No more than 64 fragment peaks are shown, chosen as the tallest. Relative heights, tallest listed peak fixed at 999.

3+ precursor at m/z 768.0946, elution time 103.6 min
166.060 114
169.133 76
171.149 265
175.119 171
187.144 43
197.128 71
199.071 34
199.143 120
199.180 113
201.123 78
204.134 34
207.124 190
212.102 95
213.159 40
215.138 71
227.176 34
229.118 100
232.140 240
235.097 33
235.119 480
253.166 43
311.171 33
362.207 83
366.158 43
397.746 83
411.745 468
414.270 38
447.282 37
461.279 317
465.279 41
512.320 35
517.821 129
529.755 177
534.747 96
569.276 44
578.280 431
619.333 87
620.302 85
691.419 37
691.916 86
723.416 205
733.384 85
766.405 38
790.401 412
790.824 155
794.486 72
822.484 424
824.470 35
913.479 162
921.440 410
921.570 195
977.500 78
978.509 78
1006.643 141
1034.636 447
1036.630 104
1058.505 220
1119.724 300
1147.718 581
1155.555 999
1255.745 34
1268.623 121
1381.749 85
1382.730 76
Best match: LRELPNVVLLPHMGSATLEGR, confident, 99%
Chemical formula: C101H172N30O29S
Calculated mass: 2301.2627 Da
Error: -0.3 ppm
Matched intensity: 80%
Cleavages seen: 12 of 20
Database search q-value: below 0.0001
Source protein: D-isomer specific 2-hydroxyacid dehydrogenase family protein (SPO0632, Q5LVR8)
Residues: 279-299
Taxon: Ruegeria pomeroyi
Measured neutral mass: 2301.262 Da
Residues whose order the peaks leave open: L1-L4, P5-N6, S15-E19
Assignments: y1 175.119, y2 232.140, y7 733.384, y8 790.401, y9 921.440, y10 1058.505, y10++ 529.755, y11 1155.555, y11++ 578.280, y12 1268.623, b4 512.320, b6 723.416, b6++ 362.207, b7 822.484, b7++ 411.745, b8++ 461.279, b9 1034.636, b9++ 517.821, b10 1147.718, b12++ 691.419, y11-H2O++ 569.276, b2-NH3 253.166, a7 794.486, a9 1006.643, a10 1119.724, int. VV-CO 171.149, int. TL-CO 187.144, int. TL-H2O 197.128, int. VV 199.143, int. LL-CO 199.180, int. PH-CO 207.124, int. PN 212.102, int. VL 213.159, int. TL 215.138, int. LL 227.176, int. PH 235.119, int. PNV 311.171, int. PHM 366.158

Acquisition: The study's record names Alteromonas macleodii and Ruegeria pomeroyi DSS-3. Conditions of this sample: strain: DSS-3; material: cells; medium: acetate. Protease: trypsin. MS instrument: Orbitrap Fusion.